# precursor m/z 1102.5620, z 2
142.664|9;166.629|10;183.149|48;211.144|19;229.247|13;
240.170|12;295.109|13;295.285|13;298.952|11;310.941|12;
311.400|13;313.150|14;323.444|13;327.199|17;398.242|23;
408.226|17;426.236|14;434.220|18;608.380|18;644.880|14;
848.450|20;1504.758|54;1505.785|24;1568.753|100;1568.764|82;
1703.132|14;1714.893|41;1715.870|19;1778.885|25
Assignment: ASGPIPLPTFLM(+15.99)DTAEITADK
Confidence in the match: high, 90%
Competing matches: nothing close
Chemical formula: C98H158N22O33S
Calculated monoisotopic mass: 2203.1082 Da
Intensity explained: 44%
Cleavages seen: 4 of 20
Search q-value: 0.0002
Measured neutral mass: 2203.109 Da
Fragment ions:
434.220 → y4
1568.753 → y14
1778.885 → y16
313.150 → b4
426.236 → b5
1504.758 → y14-CH4SO
1714.893 → y16-CH4SO
408.226 → b5-H2O
398.242 → a5

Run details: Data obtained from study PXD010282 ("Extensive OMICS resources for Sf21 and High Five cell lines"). Species listed for the study: Spodoptera frugiperda and Trichoplusia ni. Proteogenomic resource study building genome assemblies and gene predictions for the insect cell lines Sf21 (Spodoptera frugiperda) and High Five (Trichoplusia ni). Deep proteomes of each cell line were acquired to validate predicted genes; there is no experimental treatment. Experimental condition: strain: High Five; material: cells; extract: tryptic peptides, high pH reversed-phase prefractionated; method: MaxQuant Andromeda peak list, HCD FTMS. Digested with trypsin. Fragment m/z values are singly charged equivalents where a charge could be assigned, and as recorded otherwise.